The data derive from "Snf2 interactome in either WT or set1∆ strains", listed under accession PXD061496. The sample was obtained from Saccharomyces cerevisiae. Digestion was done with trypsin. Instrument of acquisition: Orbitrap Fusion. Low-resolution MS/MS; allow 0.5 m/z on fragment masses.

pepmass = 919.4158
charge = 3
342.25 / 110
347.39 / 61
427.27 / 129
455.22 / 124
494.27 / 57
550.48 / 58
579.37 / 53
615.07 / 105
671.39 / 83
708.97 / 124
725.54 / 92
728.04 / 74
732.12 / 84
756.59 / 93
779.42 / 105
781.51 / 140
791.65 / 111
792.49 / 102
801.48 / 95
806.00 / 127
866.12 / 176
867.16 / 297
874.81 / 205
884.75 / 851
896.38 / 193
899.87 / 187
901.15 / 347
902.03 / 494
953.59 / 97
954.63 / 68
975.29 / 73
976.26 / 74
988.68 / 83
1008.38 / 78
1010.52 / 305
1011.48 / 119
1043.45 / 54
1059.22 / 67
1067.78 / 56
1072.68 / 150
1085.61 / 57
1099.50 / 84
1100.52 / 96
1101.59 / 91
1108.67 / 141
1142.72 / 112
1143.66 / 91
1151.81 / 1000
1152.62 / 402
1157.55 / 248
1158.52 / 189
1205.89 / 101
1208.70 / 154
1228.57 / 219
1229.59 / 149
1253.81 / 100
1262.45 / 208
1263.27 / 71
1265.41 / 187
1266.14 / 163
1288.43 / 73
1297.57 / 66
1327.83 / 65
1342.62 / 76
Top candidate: INNISAEDRADTDLAM[Oxidation]NDD[Carbamidomethyl]DFLSK - 35%; alternatively INNISAEDRADTDLAM[Oxidation]NDDD[Carbamidomethyl]FLSK - 35%
Positional isomers that this scan does not fully resolve.
Observed mass: 2755.226 Da
Interpreted peaks under the best match:
m/z 342.25: b3
m/z 347.39: y3
m/z 455.22: b4
m/z 494.27: y4
m/z 579.37: y9++
m/z 615.07: y10++
m/z 671.39: y11++
m/z 779.42: y13++
m/z 781.51: y6
m/z 791.65: b15-H2O++
m/z 806.00: y21+++
m/z 896.38: y7
m/z 988.68: b18++
m/z 1010.52: y8
m/z 1011.48: y8 isotope
m/z 1072.68: y18++
m/z 1142.72: y20-H2O++
m/z 1151.81: y20++
m/z 1157.55: y9
m/z 1158.52: y9 isotope
m/z 1205.89: b21++
m/z 1228.57: y10
m/z 1229.59: y10 isotope
m/z 1262.45: b22++
m/z 1265.41: y22++